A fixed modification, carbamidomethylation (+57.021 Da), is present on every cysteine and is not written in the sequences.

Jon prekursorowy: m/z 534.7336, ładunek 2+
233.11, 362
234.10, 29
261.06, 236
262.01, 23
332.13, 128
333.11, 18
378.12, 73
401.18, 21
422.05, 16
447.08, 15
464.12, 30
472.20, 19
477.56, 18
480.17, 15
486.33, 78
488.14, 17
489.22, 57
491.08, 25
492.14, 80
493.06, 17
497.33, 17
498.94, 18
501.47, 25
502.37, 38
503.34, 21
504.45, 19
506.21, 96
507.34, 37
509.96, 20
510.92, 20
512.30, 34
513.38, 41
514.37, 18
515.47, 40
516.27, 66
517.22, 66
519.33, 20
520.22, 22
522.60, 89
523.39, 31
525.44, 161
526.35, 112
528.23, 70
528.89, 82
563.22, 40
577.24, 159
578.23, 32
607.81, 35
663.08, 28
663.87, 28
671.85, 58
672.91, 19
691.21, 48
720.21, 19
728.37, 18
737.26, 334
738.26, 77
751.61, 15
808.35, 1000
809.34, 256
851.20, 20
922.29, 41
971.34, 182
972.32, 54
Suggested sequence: PYACAQCAK (99%)
PTMs: only the fixed ones | Theoretical neutral mass: 1067.4528 Da | Intensity explained: 73% | Bond coverage: 7 of 8 | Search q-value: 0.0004 | Precursor neutral mass: 1067.453 Da | Order not shown by the fragments: C7-A8
Labelled peaks:
- 233.11: a2
- 261.06: b2
- 332.13: b3
- 378.12: y3
- 464.12: a4
- 486.33: y8 2+
- 489.22: y4-NH3
- 492.14: b4
- 493.06: b4 isotope
- 506.21: y4
- 507.34: y4 isotope
- 525.44: precursor-H2O 2+
- 563.22: b5
- 577.24: y5
- 578.23: y5 isotope
- 691.21: b6
- 737.26: y6
- 738.26: y6 isotope
- 808.35: y7
- 809.34: y7 isotope
- 922.29: b8
- 971.34: y8
- 972.32: y8 isotope

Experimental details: Sample conditions: run type: standard; material: synthetic tryptic peptide pool. Fragment spectra were generated by CID and measured on Orbitrap Fusion ETD. Fragment masses are of low resolution, good to about 0.5 m/z. No biological sample was used; the peptides were synthesised.